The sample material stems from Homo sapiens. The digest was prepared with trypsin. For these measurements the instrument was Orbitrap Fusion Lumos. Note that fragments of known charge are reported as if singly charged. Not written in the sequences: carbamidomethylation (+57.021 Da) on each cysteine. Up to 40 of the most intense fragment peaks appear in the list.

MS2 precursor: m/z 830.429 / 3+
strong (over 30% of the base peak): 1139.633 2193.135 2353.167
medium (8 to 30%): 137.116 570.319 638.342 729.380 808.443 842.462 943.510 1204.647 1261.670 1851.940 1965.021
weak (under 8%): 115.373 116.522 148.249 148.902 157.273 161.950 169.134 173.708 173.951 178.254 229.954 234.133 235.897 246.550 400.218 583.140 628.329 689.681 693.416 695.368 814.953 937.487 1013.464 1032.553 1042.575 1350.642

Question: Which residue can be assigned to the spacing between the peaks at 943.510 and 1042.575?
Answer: It works out to 99.065, which fits valine (V) (residue mass 99.068).

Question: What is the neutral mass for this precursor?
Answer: (m/z − 1.00728) × 3 = 2488.265 Da.

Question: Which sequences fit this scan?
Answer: K[Label:13C(6)15N(2)]CEVLCSQSNK[Label:13C(6)15N(2)]PVTLTVEQSR[Label:13C(6)15N(4)]
Confidence in the match: 0.99

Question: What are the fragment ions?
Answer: 400.218 is y3; 628.329 is y5; 729.380 is y6; 842.462 is y7; 943.510 is y8; 1042.575 is y9; 1139.633 is y10; 570.319 is y10 2+; 1851.940 is y16; 1965.021 is y17; 1032.553 is y18 2+; 2193.135 is y19; 2353.167 is y20; 638.342 is b5; 1013.464 is b8; 1350.642 is b11

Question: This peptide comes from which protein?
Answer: Transmembrane 9 superfamily member 4 (TM9SF4, Q92544), residues 99 to 119.

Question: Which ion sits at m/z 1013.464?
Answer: m/z 1013.464 is identified as b8, representing the first 8 residues (KCEVLCSQ), charge 1+.